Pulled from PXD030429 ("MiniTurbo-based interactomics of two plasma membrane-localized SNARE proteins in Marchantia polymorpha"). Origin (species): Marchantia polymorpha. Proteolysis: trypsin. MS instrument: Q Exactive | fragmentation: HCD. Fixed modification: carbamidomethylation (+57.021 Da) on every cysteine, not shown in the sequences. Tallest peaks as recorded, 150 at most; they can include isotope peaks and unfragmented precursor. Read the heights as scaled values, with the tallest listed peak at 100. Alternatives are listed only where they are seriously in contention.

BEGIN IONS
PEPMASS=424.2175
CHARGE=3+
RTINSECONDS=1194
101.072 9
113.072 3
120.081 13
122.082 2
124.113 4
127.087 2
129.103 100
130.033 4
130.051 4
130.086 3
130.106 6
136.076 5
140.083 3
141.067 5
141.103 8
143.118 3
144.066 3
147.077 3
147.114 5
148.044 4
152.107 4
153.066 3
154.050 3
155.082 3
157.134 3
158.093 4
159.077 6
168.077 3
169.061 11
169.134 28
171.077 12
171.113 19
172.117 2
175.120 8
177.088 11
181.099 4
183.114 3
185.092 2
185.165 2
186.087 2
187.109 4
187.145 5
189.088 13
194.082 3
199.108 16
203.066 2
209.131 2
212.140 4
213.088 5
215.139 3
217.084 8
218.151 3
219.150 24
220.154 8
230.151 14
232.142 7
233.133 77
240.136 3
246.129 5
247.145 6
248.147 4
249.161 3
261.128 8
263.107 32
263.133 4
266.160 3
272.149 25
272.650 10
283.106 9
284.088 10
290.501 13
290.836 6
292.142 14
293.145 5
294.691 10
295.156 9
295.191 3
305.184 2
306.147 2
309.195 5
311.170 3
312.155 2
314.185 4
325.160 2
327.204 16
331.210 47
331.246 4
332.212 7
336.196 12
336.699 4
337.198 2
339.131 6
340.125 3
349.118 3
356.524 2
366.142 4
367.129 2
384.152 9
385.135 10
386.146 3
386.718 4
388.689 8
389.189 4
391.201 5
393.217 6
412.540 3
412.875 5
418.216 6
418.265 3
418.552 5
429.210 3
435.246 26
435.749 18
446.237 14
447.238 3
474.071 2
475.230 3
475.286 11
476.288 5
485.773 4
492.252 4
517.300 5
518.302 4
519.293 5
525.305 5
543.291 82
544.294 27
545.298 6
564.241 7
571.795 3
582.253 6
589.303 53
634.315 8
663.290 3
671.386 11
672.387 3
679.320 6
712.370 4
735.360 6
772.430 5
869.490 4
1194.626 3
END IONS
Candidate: QGDTPTKPDVGR (0.99)
Modified residues: none
Explained intensity: 35%
Backbone bonds with an ion: 11 of 11
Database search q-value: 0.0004
Protein: non-specific serine/threonine protein kinase (AXG93_2587s1380, A0A176WSA1)
Organism: Marchantia polymorpha
Measured neutral mass: 1269.631 Da
Ions assigned: y5+ (543.291); y3+ (331.210); y5+ 13C (544.294); y8++ (435.246); y5++ (272.149); y8++ 13C (435.749); internal-PTK (327.204); y4+ (446.237); y6++ (336.196); y6+ (671.386); b2-NH3+ (169.061); b3-NH3+ (284.088); y5++ 13C (272.650); b4-NH3+ (385.135); b4-H2O+ (384.152); a1+ (101.072); b3-H2O+ (283.106); y1+ (175.120); y3+ 13C (332.212); y2+ (232.142); p-H2O+++ (418.216); b6-H2O+ (582.253); y5+ 13C2 (545.298); p-H2O+++ 13C (418.552); y7+ (772.430); internal-PTK-H2O (309.195); y7++ (386.718); y9++ (485.773); y6++ 13C (336.699); y8+ (869.490); y3-NH3+ (314.185); a2+ (158.093); y4-NH3+ (429.210); y4+ 13C (447.238); y6+ 13C (672.387); y11++ (571.795); b2-H2O+ (168.077); y6++ 13C2 (337.198); internal-PDV (312.155); b2+ (186.087)